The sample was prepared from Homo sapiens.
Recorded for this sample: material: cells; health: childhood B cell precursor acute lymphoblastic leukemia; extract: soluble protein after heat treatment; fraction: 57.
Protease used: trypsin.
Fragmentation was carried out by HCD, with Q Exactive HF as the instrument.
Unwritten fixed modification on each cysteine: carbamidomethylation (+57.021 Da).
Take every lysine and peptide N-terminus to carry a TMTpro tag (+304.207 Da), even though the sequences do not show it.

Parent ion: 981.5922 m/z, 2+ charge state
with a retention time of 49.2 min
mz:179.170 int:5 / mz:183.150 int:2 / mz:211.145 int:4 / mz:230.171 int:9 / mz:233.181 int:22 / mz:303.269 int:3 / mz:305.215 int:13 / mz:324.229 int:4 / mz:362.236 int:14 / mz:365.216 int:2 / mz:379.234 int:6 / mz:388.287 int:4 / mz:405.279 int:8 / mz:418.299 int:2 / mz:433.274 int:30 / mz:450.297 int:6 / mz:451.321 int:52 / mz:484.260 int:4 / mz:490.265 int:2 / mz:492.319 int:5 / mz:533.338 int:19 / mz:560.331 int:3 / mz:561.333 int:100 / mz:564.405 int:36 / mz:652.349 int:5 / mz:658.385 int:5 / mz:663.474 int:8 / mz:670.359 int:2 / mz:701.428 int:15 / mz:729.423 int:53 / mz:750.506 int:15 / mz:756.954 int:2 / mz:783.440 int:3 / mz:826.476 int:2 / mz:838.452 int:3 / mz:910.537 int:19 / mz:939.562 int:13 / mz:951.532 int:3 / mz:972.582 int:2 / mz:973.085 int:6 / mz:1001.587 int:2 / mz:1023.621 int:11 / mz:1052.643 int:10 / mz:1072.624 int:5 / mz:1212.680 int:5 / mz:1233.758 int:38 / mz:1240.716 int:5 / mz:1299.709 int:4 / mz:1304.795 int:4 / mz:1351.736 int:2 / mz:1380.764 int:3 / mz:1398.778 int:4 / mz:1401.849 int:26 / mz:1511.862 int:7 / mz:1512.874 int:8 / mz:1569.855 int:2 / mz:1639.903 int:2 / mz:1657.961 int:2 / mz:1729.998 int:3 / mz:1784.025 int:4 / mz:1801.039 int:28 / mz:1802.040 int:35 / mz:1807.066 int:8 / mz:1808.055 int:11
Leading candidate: GAQPAPLLCSVLK
Confidence: 0.99
Modified residues: only the fixed ones
Matched intensity: 76%
Bonds covered: 12 of 12
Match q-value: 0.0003
Source protein: Leucine-rich repeat-containing protein 41 (LRRC41, Q15345)
Residues: 599-611
Protein's organism: Homo sapiens
Observed mass: 1961.170 Da
Annotated peaks:
183.150  internal PL-CO
211.145  internal PL
305.215  intact tag
324.229  internal PLL
362.236  b1+
379.234  internal PAPL
405.279  a2+
433.274  b2+
451.321  y1+
484.260  internal PLLC
492.319  internal PAPLL
533.338  a3+
561.333  b3+
564.405  y2+
652.349  internal PAPLLC
658.385  b4+
663.474  y3+
670.359  internal PLLCSV
701.428  y10++
729.423  b5+
750.506  y4+
826.476  b6+
910.537  y5+
939.562  b7+
972.582  p-H2O++
973.085  p-NH3++
1023.621  y6+
1052.643  b8+
1212.680  b9+
1233.758  y8+
1299.709  b10+
1304.795  y9+
1380.764  b11-H2O+
1398.778  b11+
1401.849  y10+
1511.862  b12+
1512.874  y11-NH3+